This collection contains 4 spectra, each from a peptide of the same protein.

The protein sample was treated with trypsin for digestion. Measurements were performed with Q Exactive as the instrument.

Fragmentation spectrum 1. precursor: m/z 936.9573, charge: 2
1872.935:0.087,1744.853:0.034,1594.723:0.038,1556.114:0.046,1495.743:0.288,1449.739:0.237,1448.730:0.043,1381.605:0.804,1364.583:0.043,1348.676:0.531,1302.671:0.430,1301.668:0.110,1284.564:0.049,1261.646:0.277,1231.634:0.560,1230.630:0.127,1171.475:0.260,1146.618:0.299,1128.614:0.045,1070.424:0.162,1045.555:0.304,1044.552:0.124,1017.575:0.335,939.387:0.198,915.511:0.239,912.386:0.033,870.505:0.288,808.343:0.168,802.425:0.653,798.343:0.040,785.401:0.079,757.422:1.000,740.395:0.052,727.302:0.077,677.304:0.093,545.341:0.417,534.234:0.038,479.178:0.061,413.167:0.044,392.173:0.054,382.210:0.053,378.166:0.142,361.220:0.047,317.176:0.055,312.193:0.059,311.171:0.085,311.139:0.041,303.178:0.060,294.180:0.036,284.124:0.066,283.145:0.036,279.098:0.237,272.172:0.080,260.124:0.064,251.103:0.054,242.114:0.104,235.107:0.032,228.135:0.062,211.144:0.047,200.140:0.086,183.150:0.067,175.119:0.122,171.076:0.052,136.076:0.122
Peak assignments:
Y immonium: 136.076
y1: 175.119
int IP-28: 183.150
int IP: 211.144
int FS: 235.107
a2: 251.103
b2: 279.098
int PDA: 284.124
y3: 361.220
b3: 378.166
int FSDE: 479.178
y5: 545.341
y7-17: 740.395
y7: 757.422
y8: 870.505
y9: 1017.575
y10-18: 1128.614
y10: 1146.618
y11: 1261.646
y12: 1348.676
b12-18: 1381.605
y13: 1495.743
Peptide matches:
1. YDVFSDEFIPDALSVR (prob. 99%)
Probably mixed in: TSAYFAWEIPLSIGC(+57.02)R, 2+, precursor 935.96. Ions: b3 260.124, y3 392.173, y7 802.425, y8 915.511, y9 1044.552, y10 1230.630, y11 1301.668, y12 1448.730

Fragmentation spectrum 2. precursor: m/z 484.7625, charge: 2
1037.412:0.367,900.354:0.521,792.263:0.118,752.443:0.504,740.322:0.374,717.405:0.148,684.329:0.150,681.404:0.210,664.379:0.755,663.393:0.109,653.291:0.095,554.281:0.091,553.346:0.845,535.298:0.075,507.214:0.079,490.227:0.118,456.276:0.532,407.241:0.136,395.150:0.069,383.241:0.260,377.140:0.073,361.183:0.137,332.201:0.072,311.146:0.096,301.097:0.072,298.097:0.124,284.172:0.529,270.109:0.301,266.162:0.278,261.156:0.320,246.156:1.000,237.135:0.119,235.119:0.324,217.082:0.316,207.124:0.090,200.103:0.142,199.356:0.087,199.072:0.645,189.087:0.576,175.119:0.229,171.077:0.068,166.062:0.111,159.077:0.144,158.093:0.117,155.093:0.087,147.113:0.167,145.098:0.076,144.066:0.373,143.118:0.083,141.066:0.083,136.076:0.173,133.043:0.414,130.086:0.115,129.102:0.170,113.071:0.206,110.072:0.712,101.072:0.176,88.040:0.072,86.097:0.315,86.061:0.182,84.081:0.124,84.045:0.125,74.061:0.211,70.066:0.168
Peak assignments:
T immonium: 74.061
Q-17 immonium: 84.045
K-17 immonium: 84.081
L/I immonium: 86.097
a1: 88.040
Q immonium: 101.072
H immonium: 110.072
y1-18: 129.102
y1-17: 130.086
y1: 147.113
a2: 189.087
b2-18: 199.072
int AQ: 200.103
b2: 217.082
int VH: 237.135
y2-18: 266.162
b3-18: 270.109
y2: 284.172
y3: 383.241
int GIVH: 407.241
y5: 553.346
y6-17: 664.379
y6: 681.404
y7: 752.443
Peptide matches:
1. DTAQGIVHK (prob. 99%)
Probably mixed in: GTC(+57.02)PHC(+57.02)SYEDAR, 3+, precursor 484.86. Ions: b2 159.077, y1 175.119, y2 246.156, y3 361.183, y4 490.227, y5 653.291, y6 740.322, y7 900.354, y8 1037.412

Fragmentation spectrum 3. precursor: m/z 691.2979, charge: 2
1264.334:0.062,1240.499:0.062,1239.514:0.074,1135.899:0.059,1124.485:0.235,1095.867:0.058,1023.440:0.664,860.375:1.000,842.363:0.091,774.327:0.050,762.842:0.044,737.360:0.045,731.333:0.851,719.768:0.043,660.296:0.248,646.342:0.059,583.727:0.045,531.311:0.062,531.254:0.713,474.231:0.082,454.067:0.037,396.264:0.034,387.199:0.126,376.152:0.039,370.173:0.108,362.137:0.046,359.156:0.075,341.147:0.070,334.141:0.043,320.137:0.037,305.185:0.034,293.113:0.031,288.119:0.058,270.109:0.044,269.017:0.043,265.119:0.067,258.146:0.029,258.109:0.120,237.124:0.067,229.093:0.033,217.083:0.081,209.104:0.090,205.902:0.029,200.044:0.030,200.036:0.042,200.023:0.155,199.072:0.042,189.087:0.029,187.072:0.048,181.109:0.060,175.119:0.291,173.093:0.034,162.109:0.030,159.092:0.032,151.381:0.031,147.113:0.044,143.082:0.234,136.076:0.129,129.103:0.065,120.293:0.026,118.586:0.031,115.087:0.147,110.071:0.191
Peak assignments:
a2: 115.087
Y immonium: 136.076
b2: 143.082
y1: 175.119
int AD: 187.072
int DT-28: 189.087
int DT-18: 199.072
int DT: 217.083
int TY-28: 237.124
b3: 258.109
int TY: 265.119
int ADT-18: 270.109
int ADT: 288.119
int YE: 293.113
b4-18: 341.147
b4: 359.156
y3-17: 370.173
y3: 387.199
y4: 474.231
y5: 531.254
y6: 660.296
y7: 731.333
y8-18: 842.363
y8: 860.375
y9: 1023.440
y10: 1124.485
y11: 1239.514
Peptide matches:
1. AADTYEAEGSPDR (prob. 99%)

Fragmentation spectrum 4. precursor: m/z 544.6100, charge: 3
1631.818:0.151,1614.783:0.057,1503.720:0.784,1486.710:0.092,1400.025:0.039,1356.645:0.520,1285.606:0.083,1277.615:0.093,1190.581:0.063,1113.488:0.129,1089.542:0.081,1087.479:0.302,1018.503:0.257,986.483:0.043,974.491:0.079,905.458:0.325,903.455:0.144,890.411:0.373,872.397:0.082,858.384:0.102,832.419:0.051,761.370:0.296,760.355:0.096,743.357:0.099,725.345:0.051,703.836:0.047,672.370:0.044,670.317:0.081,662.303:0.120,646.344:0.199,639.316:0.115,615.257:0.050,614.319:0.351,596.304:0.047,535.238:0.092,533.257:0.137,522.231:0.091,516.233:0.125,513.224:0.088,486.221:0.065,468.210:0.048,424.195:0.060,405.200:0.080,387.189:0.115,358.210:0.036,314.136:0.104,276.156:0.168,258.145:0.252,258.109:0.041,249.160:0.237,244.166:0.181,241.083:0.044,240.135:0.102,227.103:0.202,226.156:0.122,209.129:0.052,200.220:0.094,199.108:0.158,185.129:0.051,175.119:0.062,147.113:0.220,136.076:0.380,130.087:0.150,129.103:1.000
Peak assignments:
y1-18: 129.103
y1-17: 130.087
y1: 147.113
int PE-28: 199.108
b2-17: 209.129
b2: 226.156
int PE: 227.103
int QE: 258.109
y2-18: 258.145
y2: 276.156
int PES: 314.136
y3-18: 387.189
y3: 405.200
int EDIQ: 486.221
y4-17: 516.233
y4: 533.257
b6-18: 596.304
b6: 614.319
y11(2+): 639.316
y5: 646.344
b12-17(2+): 670.317
y12(2+): 703.836
b13(2+): 743.357
y6: 761.370
y7-18: 872.397
y7: 890.411
b9: 986.483
y8: 1018.503
y9: 1089.542
y10: 1190.581
y11: 1277.615
b12: 1356.645
y13-17: 1486.710
y13: 1503.720
p: 1631.818
Peptide matches:
1. KPESTAKEDIQEEK (prob. 99%)

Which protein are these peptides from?
Tetratricopeptide repeat protein (FUT82_13950, A0A0B7GUY7, Treponema phagedenis).

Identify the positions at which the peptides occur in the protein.
DTAQGIVHK (31-39), KPESTAKEDIQEEK (134-147), AADTYEAEGSPDR (229-241), YDVFSDEFIPDALSVR (329-344).

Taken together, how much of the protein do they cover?
Coverage: 52 of 528 residues, 10%.